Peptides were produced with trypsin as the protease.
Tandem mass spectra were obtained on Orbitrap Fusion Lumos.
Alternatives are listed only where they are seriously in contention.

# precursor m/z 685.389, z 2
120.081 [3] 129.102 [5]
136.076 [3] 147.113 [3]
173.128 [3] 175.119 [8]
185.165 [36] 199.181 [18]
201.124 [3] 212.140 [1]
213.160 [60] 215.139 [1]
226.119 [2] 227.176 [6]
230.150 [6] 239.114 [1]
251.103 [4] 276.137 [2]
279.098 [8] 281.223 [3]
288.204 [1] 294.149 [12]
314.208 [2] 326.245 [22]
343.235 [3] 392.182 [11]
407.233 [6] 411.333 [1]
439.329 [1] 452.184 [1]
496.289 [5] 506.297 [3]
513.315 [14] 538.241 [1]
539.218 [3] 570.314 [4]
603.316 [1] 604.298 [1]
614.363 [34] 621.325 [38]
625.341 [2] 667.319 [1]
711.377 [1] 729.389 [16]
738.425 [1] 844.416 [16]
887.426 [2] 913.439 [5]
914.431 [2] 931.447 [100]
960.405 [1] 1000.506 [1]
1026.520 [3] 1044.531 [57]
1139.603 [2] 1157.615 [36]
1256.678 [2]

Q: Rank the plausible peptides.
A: LVIISN(+0.98)N(+0.98)TPQLR 99%

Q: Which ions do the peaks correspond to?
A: {"internal IS-CO": 173.128, "y1": 175.119, "a2": 185.165, "internal II-CO": 199.181, "internal IS": 201.124, "b2": 213.160, "internal PQ": 226.119, "internal II": 227.176, "y2": 288.204, "internal IIS": 314.208, "b3": 326.245, "a4": 411.333, "b4": 439.329, "y4-NH3": 496.289, "y4": 513.315, "y5": 614.363, "y6-H2O": 711.377, "y6": 729.389, "y7": 844.416, "y8-H2O": 913.439, "y8": 931.447, "y9-H2O": 1026.520, "y9": 1044.531, "y10-H2O": 1139.603, "y10": 1157.615, "y11": 1256.678}

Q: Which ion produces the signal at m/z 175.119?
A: The annotation at m/z 175.119 is y1, which stands for the last residue (R), charge 1+.

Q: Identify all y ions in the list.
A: y1, y2, y4, y5, y6, y7, y8, y9, y10 and y11.

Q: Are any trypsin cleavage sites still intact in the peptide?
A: Count: 0.

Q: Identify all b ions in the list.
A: b2, b3 and b4.